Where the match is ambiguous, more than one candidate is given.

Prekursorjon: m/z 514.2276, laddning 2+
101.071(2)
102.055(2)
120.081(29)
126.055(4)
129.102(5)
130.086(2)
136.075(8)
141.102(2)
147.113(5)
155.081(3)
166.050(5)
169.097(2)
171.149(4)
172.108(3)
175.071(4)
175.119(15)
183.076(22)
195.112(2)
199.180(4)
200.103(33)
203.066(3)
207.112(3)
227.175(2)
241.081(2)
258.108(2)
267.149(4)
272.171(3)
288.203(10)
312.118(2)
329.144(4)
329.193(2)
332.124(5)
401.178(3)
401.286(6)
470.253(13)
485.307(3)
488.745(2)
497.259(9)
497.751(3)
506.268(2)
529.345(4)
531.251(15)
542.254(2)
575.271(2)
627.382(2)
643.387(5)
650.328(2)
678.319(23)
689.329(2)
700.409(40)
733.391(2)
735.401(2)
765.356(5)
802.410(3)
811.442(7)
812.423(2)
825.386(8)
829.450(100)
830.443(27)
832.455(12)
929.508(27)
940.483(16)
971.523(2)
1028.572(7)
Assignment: DSFFDSGPR 99%
Mods: none
Calculated monoisotopic mass: 1026.4407 Da
Intensity explained: 25%
Bond coverage: 6 of 8
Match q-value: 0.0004
Peak labels: y1+ (175.119) | y2+ (272.171) | y3+ (329.193) | y5+ (531.251) | y6+ (678.319) | y7+ (825.386) | b2+ (203.066) | y4-NH3++ (200.103) | b3-H2O+ (332.124) | a2+ (175.071) | immonium F (120.081)

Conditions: Origin (species): Nicotiana benthamiana. Experimental condition: material: leaf nuclear fractions and isolated Cajal bodies; extract: fluorescence-activated sorted nuclei and particles, crosslink reversed; method: label-free, Orbitrap Exploris 480, top20 HCD; pooled peak list. The proteins underwent trypsin digestion. Processing: isotope clusters collapsed and converted to charge 1; other peaks left as measured.